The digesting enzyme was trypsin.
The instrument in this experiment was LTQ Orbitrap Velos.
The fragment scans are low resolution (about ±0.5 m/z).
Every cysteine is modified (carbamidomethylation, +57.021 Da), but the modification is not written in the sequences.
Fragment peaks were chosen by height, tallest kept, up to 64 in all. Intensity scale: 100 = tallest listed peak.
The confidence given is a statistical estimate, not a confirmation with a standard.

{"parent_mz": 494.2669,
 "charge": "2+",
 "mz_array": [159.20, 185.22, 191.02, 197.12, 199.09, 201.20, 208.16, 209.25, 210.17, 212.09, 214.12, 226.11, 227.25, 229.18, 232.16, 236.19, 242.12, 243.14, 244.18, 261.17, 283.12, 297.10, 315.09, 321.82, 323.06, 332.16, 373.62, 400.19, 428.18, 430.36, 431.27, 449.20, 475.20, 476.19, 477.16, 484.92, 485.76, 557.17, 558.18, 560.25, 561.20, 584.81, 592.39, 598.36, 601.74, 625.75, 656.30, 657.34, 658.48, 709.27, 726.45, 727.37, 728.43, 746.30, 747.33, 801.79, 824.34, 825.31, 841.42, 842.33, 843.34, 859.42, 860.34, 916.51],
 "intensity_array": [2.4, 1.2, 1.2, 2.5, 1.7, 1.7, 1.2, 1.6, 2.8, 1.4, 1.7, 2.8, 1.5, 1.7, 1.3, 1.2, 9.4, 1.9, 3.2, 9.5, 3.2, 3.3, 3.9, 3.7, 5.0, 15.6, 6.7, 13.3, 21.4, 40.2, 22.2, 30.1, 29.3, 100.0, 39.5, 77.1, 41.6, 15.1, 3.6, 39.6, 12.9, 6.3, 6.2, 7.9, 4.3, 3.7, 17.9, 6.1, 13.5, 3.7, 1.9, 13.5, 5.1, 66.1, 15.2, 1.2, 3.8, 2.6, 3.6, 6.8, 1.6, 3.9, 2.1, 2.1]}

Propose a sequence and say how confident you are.
AGLWEVANK [confident, 99%]

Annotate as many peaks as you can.
159.20 Imm-W; 214.12 a3+; 242.12 b3+; 244.18 y2-NH3+; 261.17 y2+; 315.09 y3-NH3+; 332.16 y3+; 373.62 y6++; 400.19 a4+; 428.18 b4+; 430.36 y7++; 431.27 y4+; 484.92 p-H2O++; 557.17 b5+; 558.18 b5+ iso1; 560.25 y5+; 561.20 y5+ iso1; 656.30 b6+; 657.34 b6+ iso1; 709.27 b7-H2O+; 727.37 b7+; 746.30 y6+; 747.33 y6+ iso1; 824.34 b8-NH3+; 825.31 b8-NH3+ iso1; 842.33 y7-NH3+; 843.34 y7-NH3+ iso1; 859.42 y7+; 860.34 y7+ iso1; 916.51 y8+